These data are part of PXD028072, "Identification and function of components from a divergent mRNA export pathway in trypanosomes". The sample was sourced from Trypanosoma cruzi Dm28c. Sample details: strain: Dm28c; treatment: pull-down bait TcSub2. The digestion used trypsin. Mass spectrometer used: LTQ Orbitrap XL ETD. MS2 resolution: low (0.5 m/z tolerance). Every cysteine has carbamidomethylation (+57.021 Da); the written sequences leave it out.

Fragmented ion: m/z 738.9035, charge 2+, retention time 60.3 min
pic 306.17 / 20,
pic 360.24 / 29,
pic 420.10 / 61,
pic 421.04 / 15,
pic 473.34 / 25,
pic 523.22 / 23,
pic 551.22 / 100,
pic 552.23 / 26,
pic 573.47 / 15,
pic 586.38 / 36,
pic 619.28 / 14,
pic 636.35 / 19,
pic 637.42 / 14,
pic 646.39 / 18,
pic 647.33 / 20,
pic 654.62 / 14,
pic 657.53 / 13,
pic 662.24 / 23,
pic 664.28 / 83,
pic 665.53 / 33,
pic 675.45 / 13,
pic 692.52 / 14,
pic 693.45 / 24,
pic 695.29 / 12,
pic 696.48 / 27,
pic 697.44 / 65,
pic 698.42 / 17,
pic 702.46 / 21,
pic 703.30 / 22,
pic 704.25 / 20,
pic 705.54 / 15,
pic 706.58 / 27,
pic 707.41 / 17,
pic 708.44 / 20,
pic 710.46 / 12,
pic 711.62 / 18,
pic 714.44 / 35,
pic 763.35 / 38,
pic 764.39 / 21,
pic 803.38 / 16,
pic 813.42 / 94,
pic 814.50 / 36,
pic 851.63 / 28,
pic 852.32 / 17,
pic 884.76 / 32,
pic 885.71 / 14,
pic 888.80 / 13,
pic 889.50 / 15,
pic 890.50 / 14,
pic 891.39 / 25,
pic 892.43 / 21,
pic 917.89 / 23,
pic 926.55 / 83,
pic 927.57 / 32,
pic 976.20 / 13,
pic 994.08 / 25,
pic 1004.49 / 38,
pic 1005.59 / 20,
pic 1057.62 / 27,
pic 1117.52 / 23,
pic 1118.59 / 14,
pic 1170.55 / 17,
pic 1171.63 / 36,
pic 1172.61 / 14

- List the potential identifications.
  (pyro)-QGHNMLVQLINVK
ID confidence: almost certain, 99%
Lower-ranked matches: nothing close

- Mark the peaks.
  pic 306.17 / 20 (b3),
pic 360.24 / 29 (y3),
pic 420.10 / 61 (b4),
pic 421.04 / 15 (b4 13C),
pic 473.34 / 25 (y4),
pic 523.22 / 23 (a5),
pic 551.22 / 100 (b5),
pic 552.23 / 26 (b5 13C),
pic 573.47 / 15 (unassigned),
pic 586.38 / 36 (y5),
pic 619.28 / 14 (unassigned),
pic 636.35 / 19 (unassigned),
pic 637.42 / 14 (unassigned),
pic 646.39 / 18 (unassigned),
pic 647.33 / 20 (b6-NH3),
pic 654.62 / 14 (unassigned),
pic 657.53 / 13 (unassigned),
pic 662.24 / 23 (unassigned),
pic 664.28 / 83 (b6),
pic 665.53 / 33 (unassigned),
pic 675.45 / 13 (unassigned),
pic 692.52 / 14 (unassigned),
pic 693.45 / 24 (unassigned),
pic 695.29 / 12 (unassigned),
pic 696.48 / 27 (unassigned),
pic 697.44 / 65 (y6-NH3),
pic 698.42 / 17 (y6-NH3 13C),
pic 702.46 / 21 (unassigned),
pic 703.30 / 22 (unassigned),
pic 704.25 / 20 (unassigned),
pic 705.54 / 15 (unassigned),
pic 706.58 / 27 (unassigned),
pic 707.41 / 17 (unassigned),
pic 708.44 / 20 (unassigned),
pic 710.46 / 12 (unassigned),
pic 711.62 / 18 (unassigned),
pic 714.44 / 35 (y6),
pic 763.35 / 38 (b7),
pic 764.39 / 21 (b7 13C),
pic 803.38 / 16 (unassigned),
pic 813.42 / 94 (y7),
pic 814.50 / 36 (y7 13C),
pic 851.63 / 28 (unassigned),
pic 852.32 / 17 (unassigned),
pic 884.76 / 32 (unassigned),
pic 885.71 / 14 (unassigned),
pic 888.80 / 13 (unassigned),
pic 889.50 / 15 (unassigned),
pic 890.50 / 14 (unassigned),
pic 891.39 / 25 (b8),
pic 892.43 / 21 (unassigned),
pic 917.89 / 23 (unassigned),
pic 926.55 / 83 (y8),
pic 927.57 / 32 (y8 13C),
pic 976.20 / 13 (unassigned),
pic 994.08 / 25 (unassigned),
pic 1004.49 / 38 (b9),
pic 1005.59 / 20 (b9 13C),
pic 1057.62 / 27 (y9),
pic 1117.52 / 23 (b10),
pic 1118.59 / 14 (b10 13C),
pic 1170.55 / 17 (unassigned),
pic 1171.63 / 36 (y10),
pic 1172.61 / 14 (y10 13C)

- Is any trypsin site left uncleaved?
  No.

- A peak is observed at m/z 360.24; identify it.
  Peak at m/z 360.24, assigned y3: the last 3 residues (NVK), charge 1+.

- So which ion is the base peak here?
  Identity of m/z 551.22: b5 - the first 5 residues (QGHNM), charge 1+.